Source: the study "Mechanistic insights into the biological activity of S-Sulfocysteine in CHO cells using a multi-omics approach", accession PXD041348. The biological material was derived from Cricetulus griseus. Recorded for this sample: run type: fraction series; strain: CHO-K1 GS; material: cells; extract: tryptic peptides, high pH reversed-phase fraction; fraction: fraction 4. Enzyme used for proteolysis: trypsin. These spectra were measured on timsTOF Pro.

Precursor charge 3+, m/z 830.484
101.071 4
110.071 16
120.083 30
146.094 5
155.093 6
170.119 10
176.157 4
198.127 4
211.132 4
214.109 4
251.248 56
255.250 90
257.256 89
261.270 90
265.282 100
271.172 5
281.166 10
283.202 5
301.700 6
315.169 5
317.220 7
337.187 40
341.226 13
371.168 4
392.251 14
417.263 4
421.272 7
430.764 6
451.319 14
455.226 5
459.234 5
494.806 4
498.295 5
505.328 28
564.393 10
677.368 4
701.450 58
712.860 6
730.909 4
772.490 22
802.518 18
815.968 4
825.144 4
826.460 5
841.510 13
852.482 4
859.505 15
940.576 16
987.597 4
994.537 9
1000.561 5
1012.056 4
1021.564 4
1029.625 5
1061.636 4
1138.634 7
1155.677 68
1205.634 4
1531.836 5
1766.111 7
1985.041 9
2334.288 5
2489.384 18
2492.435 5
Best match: (tmtpro)-SIPVASVATGFPAGQTHLK(tmtpro) (firm)
Mods: a TMTpro tag on the N-terminus and a TMTpro tag on K19 | Share of listed intensity explained: 34% | Cleavages seen: 12 of 18 | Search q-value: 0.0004 | Measured neutral mass: 2488.430 Da | Cleavage: one end was not made by the enzyme | Order not shown by the fragments: P3-V4, T9-F11, P12-A13, G14-Q15, T16-H17
Ions assigned:
101.071 4 imm Q
110.071 16 imm H
120.083 30 imm F
146.094 5 ?
155.093 6 ?
170.119 10 ?
176.157 4 ?
198.127 4 ?
211.132 4 ?
214.109 4 ?
251.248 56 ?
255.250 90 ?
257.256 89 ?
261.270 90 ?
265.282 100 ?
271.172 5 ?
281.166 10 ?
283.202 5 ?
301.700 6 ?
315.169 5 ?
317.220 7 ?
337.187 40 ?
341.226 13 ?
371.168 4 ?
392.251 14 b1
417.263 4 ?
421.272 7 ?
430.764 6 ?
451.319 14 y1
455.226 5 PAGQT internal
459.234 5 ?
494.806 4 ?
498.295 5 ?
505.328 28 b2
564.393 10 y2
677.368 4 ?
701.450 58 b4
712.860 6 ?
730.909 4 y11 2+
772.490 22 b5
802.518 18 y4
815.968 4 y13 2+
825.144 4 ?
826.460 5 ?
841.510 13 b6-H2O
852.482 4 ?
859.505 15 b6
940.576 16 b7-H2O
987.597 4 y6
994.537 9 ?
1000.561 5 ?
1012.056 4 ?
1021.564 4 ?
1029.625 5 b8
1061.636 4 ?
1138.634 7 y8-NH3
1155.677 68 y8
1205.634 4 ?
1531.836 5 y12
1766.111 7 ?
1985.041 9 ?
2334.288 5 ?
2489.384 18 ?
2492.435 5 ?